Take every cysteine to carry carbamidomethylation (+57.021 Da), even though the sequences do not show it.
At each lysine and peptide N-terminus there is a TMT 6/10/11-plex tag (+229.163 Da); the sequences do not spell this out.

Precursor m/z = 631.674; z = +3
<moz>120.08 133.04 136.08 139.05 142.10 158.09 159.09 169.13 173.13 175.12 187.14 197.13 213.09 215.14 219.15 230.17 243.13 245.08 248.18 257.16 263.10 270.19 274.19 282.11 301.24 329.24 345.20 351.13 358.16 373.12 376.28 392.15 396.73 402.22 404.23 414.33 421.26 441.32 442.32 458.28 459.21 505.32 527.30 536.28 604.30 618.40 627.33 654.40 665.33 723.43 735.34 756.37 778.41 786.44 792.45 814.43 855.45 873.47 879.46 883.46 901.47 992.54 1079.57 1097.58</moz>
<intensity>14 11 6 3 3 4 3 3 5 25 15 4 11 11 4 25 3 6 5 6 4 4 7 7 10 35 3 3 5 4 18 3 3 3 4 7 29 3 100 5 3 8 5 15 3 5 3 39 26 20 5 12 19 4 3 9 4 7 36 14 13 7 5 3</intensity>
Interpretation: VIPDCSLTLEDFVR
Est. probability: 99%
Elemental formula: C81[13C]4H138N19[15N]O26S; Matched intensity: 79%
Fragment matches: y1 175.12; y2 274.19; y3 421.26; y4 536.28; y5 665.33; y6 778.41; y7 879.46; y8 992.54; y9 1079.57; b1 329.24; b2 442.32; b4 654.40; b5 814.43; b6 901.47; y1-NH3 158.09; y2-NH3 257.16; y3-NH3 404.23; b6-H2O 883.46; b8-H2O 1097.58; a1 301.24; a2 414.33; a5 786.44; a6 873.47; internal-LT-CO 187.14; internal-LT-H2O 197.13; internal-PD 213.09; internal-LT 215.14; internal-LE 243.13; internal-ED 245.08; internal-DF 263.10; internal-LED 358.16; internal-PDC 373.12; internal-EDF 392.15; internal-TLED 459.21; F immonium 120.08; C(cam) immonium 133.04; whole tag 230.17

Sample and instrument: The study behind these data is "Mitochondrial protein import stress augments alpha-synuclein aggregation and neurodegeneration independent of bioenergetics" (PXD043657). Organism: Mus musculus. Mouse model of Parkinson disease expressing A53T alpha-synuclein was compared with the same model carrying a mild mitochondrial protein import clogger (Ant1 mutant). Detergent-insoluble fractions of spinal cord were analysed by TMT proteomics to find co-aggregating mitochondrial proteins. Sample details: material: spinal cord, Triton X-100 insoluble fraction; extract: 0.5% Triton X-100 insoluble fraction. The protein sample was treated with trypsin for digestion. The measurements were made on Orbitrap Fusion Lumos.